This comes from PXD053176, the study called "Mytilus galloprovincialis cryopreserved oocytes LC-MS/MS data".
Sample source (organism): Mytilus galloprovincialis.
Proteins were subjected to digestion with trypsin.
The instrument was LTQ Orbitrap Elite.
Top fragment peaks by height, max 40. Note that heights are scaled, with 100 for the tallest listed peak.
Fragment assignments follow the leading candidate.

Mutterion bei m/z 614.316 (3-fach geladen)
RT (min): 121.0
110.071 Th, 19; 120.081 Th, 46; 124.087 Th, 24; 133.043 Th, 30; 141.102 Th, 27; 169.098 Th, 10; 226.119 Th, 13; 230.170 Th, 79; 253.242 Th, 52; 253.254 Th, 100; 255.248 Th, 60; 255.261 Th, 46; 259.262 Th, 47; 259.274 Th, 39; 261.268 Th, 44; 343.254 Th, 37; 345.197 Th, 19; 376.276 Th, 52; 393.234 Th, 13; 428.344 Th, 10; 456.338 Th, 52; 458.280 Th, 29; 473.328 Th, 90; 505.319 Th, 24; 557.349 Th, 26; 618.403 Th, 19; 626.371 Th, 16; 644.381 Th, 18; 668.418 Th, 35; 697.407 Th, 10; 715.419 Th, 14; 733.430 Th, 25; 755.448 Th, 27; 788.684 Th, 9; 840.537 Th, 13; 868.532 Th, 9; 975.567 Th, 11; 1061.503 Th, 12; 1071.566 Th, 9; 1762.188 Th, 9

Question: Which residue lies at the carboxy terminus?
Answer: Lysine, written K.

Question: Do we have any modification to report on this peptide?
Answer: Yes, namely a TMT 6/10/11-plex tag on the N-terminus, carbamidomethylation on C6, carbamidomethylation on C10 and a TMT 6/10/11-plex tag on K12.

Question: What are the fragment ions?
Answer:
376.276,y_1 +K(tmt)
473.328,y_2 +P
345.197,b_1 +(tmt)-D
458.280,b_2 +L
557.349,b_3 +V
644.381,b_4 +S
715.419,b_5 +A
1061.503,b_8 +C(cam)AD
626.371,b_4-H2O
697.407,b_5-H2O
120.081,imm. F
133.043,imm. C(cam)
230.170,tag ion

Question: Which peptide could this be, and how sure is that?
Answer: (tmt)-DLVSAC(cam)ADFC(cam)PK(tmt)
Confidence: 99%

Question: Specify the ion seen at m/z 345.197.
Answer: The ion at m/z 345.197 is b_1, corresponding to the first residue (D), charge 1+.

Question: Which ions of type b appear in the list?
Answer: b1, b2, b3, b4, b5 and b8.

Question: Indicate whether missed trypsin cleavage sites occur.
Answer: None were missed.